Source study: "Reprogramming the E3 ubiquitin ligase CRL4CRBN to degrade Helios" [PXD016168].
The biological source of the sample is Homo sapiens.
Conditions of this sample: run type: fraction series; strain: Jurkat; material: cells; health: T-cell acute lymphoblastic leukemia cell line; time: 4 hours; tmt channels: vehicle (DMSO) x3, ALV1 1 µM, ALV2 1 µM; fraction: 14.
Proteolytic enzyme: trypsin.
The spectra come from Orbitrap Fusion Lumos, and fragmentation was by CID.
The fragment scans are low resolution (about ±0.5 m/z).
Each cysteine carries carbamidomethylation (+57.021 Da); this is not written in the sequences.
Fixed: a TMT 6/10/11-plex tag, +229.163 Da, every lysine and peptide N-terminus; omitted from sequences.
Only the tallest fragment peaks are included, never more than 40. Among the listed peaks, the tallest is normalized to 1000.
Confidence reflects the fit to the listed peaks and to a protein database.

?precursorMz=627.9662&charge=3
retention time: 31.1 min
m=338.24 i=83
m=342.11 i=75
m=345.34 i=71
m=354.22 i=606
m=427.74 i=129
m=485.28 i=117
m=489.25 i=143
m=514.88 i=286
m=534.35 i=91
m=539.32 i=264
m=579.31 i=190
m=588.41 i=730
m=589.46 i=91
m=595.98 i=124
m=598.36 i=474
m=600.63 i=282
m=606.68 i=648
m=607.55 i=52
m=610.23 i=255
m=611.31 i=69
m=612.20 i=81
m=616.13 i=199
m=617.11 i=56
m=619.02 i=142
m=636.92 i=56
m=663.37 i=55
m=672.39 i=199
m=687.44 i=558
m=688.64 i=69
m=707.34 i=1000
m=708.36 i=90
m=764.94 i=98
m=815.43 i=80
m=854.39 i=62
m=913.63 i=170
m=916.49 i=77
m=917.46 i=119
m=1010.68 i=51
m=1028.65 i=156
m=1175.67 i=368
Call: LQESPEDM[Oxidation]PAGQTPH
Posterior probability: 99%
Mods: oxidation on M8
Elemental formula: C76[13C]4H125N20[15N]O29S
Precursor mass error: -0.5 ppm
Cleavages seen: 9 of 14
Protein: DNA replication licensing factor MCM4 (MCM4, P33991)
Protein's organism: Homo sapiens
Measured neutral mass: 1880.877 Da
Specificity: one end was not made by the enzyme
Marked peaks: y(3) at 354.22 | y(5) at 539.32 | y(6) at 610.23 | y(7) at 707.34 | y(8) at 854.39 | y(8)^2 at 427.74 | y(9)^2 at 485.28 | y(11)^2 at 598.36 | b(3) at 600.63 | b(4) at 687.44 | b(6) at 913.63 | b(7) at 1028.65 | b(7)^2 at 514.88 | b(8) at 1175.67 | b(8)^2 at 588.41 | b(9)^2 at 636.92 | b(10)^2 at 672.39 | b(12)^2 at 764.94 | b(13)^2 at 815.43 | y(7)-H2O^2 at 345.34 | b(7)-H2O at 1010.68 | b(8)-H2O^2 at 579.31 | b(10)-H2O^2 at 663.37 | y(6)+i at 611.31 | b(4)+i at 688.64 | y(7)+i at 708.36